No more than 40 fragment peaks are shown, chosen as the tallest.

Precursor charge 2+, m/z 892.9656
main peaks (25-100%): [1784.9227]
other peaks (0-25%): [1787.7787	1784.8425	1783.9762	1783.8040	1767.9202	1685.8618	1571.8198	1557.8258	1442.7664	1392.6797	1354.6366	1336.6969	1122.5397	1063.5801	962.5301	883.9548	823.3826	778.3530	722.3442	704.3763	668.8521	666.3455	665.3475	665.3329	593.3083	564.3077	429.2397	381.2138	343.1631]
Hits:
1. VNELHETGEIVNGFVK [0.90]
Mods: none
Molecular formula: C79H125N21O26
Precursor error: +3.5 ppm
Bond coverage: 10 of 15
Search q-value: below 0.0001
Protein's organism: Chryseobacterium nematophagum
Residues the ladder does not order: G8-I10, N12-G13, F14-K16
Labelled peaks: b3+ 343.1631 | y5+ 564.3077 | b5+ 593.3083 | y12++ 665.3475 | b6+ 722.3442 | b7+ 823.3826 | prec-H2O++ 883.9548 | y9+ 962.5301 | y10+ 1063.5801 | b10+ 1122.5397 | b13+ 1392.6797 | y13+ 1442.7664 | y14+ 1571.8198 | y15+ 1685.8618 | prec+ 1784.9227

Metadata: Source organism: Chryseobacterium nematophagum. The sample: material: culture supernatant (secreted proteins); time: overnight culture; extract: TCA precipitation. Digestion of the proteins employed trypsin. Mass spectrometer used: timsTOF HT.